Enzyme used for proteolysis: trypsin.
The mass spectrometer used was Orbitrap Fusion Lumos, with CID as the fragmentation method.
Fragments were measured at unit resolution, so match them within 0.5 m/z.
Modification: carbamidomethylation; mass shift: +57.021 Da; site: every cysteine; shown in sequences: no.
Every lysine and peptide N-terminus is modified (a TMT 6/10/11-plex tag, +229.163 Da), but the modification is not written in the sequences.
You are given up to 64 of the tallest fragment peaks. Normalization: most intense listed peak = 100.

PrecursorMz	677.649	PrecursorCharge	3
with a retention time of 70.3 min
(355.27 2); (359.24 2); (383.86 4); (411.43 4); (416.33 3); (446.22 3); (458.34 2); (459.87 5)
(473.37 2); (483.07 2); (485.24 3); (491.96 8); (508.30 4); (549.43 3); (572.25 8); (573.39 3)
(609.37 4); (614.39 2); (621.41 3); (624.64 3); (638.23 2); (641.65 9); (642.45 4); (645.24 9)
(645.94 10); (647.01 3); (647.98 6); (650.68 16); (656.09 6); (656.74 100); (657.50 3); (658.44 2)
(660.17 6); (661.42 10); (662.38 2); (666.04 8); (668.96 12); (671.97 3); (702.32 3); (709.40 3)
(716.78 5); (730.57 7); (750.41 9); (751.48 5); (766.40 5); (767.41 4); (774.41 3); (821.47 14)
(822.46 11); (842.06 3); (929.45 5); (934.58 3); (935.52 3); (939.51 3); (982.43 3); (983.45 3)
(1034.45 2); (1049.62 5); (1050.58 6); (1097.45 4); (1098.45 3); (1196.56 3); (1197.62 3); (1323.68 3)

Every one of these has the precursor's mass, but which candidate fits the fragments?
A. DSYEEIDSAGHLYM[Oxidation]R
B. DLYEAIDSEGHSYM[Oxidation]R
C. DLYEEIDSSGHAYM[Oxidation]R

B - DLYEAIDSEGHSYM[Oxidation]R.

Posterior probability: 0.99
Labelled peaks: b2 at 458.34, y3 at 485.24, y9(2+) at 549.43, y4 at 572.25, y4+i at 573.39, b3 at 621.41, y11(2+) at 641.65, y5 at 709.40, b11(2+) at 730.57, b4 at 750.41, b4+i at 751.48, y6 at 766.40, b5 at 821.47, b6 at 934.58, y8 at 982.43, b7 at 1049.62, y9 at 1097.45, y9+i at 1098.45